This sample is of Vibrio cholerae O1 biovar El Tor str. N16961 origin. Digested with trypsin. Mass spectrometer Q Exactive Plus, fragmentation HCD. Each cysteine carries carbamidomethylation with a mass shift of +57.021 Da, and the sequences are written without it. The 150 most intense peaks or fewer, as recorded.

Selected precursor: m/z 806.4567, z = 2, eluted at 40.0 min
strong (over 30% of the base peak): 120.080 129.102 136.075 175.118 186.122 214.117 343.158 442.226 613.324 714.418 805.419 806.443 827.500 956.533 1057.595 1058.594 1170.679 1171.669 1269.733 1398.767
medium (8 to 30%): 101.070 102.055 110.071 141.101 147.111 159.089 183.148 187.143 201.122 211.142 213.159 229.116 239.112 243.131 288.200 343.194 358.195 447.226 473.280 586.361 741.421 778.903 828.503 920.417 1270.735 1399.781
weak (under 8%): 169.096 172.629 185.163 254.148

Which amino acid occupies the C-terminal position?
Arginine, symbol R.

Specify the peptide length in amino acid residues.
14 amino acid residues.

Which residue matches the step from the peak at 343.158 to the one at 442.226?
The gap amounts to 99.068; the matching residue is valine (V) at residue mass 99.068.

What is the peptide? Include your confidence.
NVEVLTELQLNAIR
Est. probability: 99%

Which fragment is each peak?
101.07 -> imm. Q; 102.06 -> imm. E; 175.12 -> y(1); 185.16 -> internal-VL-CO; 186.12 -> a(2); 201.12 -> internal-VE-CO; 213.16 -> internal-VL; 214.12 -> b(2); 229.12 -> internal-VE; 243.13 -> internal-EL; 288.20 -> y(2); 343.16 -> b(3); 442.23 -> b(4); 473.28 -> y(4); 586.36 -> y(5); 714.42 -> y(6); 827.50 -> y(7); 828.50 -> y(7)+i; 956.53 -> y(8); 1057.60 -> y(9); 1058.59 -> y(9)+i; 1170.68 -> y(10); 1269.73 -> y(11); 1270.74 -> y(11)+i; 1398.77 -> y(12); 1399.78 -> y(12)+i

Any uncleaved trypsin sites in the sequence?
None present.

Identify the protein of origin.
Phasin domain-containing protein (VC_A0689, Q9KLQ3), residues 30 to 43.

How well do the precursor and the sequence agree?
The m/z calculates to 806.4569, so the error is -0.2 ppm.

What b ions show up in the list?
b2, b3 and b4.